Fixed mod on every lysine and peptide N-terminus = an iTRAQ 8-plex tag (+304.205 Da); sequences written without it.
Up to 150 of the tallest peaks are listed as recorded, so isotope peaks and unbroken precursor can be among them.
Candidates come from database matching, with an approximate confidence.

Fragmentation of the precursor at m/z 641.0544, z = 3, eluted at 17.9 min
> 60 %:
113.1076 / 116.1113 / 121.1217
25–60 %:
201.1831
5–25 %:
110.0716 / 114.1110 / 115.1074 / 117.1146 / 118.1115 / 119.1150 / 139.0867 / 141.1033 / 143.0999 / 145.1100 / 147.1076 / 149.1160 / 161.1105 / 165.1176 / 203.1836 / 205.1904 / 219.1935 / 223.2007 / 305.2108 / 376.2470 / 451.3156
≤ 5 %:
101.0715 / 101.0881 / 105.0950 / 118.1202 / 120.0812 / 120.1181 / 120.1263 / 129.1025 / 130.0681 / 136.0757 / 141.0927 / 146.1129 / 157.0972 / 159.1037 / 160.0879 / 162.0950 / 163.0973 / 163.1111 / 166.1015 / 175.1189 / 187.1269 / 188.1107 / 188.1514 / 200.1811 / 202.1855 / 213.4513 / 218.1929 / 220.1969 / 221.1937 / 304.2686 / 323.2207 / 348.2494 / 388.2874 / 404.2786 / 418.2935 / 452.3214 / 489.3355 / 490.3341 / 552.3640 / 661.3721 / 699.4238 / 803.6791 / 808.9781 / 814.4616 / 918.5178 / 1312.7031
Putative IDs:
#1 ALGKEDFTK, 90%
Modifications: only the fixed ones
Theoretical neutral mass: 1920.1448 Da
Precursor error: -1.8 ppm
Backbone bonds with an ion: 6 of 8
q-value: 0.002
Protein's organism: Acanthochromis polyacanthus
Ions assigned: 113.1076 = reporter, 114.1110 = reporter, 115.1074 = reporter, 116.1113 = reporter, 117.1146 = reporter, 118.1115 = reporter, 118.1202 = reporter, 119.1150 = reporter, 120.1181 = reporter, 121.1217 = reporter, 305.2108 = tag ion, 348.2494 = a1, 376.2470 = b1, 451.3156 = y1, 452.3214 = y1 isotope, 489.3355 = b2, 490.3341 = b2 isotope, 552.3640 = y2, 699.4238 = y3, 814.4616 = y4

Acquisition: The sample under study is from Acanthochromis polyacanthus. The sample: material: whole brain; time: juvenile, 5 weeks old; extract: protein, tryptic peptides, SCX fractionated; mixed channels: control and elevated CO2 (short-term, long-term, inter-generational) for sensitive and tolerant parental phenotypes. Digestion protease: trypsin. The mass spectrometer was Q Exactive HF.